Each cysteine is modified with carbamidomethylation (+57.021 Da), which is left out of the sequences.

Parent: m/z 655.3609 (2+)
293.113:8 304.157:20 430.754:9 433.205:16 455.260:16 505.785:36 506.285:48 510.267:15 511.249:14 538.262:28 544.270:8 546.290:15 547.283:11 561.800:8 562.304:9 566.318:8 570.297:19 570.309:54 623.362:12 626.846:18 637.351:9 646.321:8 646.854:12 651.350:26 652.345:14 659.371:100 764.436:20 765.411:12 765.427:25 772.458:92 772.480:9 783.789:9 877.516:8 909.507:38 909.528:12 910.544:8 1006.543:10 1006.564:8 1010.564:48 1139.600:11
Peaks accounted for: 304.157 y2 | 433.205 y3 | 546.290 y4 | 659.371 y5 | 772.458 y6 | 909.507 y7 | 455.260 y7²⁺ | 1010.564 y8 | 505.785 y8²⁺ | 1139.600 y9 | 570.309 y9²⁺ | 626.846 y10²⁺ | 538.262 b5 | 651.350 b6 | 764.436 b7 | 877.516 b8 | 1006.564 b9 | 561.800 y9-NH3²⁺ | 510.267 a5 | 646.854 p-NH3²⁺ | 562.304 y9-NH3²⁺ 13C
Best match: GIETHLIIEER
Assignment confidence: 0.99
Matched intensity: 70% | Backbone bonds with an ion: 9 of 10 | Neutral mass: 1308.707 Da | Order not shown by the fragments: E10-R11

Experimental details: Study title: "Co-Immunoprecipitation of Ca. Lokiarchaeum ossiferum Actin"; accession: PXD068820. Source species: Candidatus Lokiarchaeum ossiferum. Experimental condition: material: formaldehyde-crosslinked cell lysate; treatment: IgG beads (control); extract: immunoprecipitation, on-bead digest. The peptides result from digestion with trypsin. Measurements were performed with timsTOF HT as the instrument.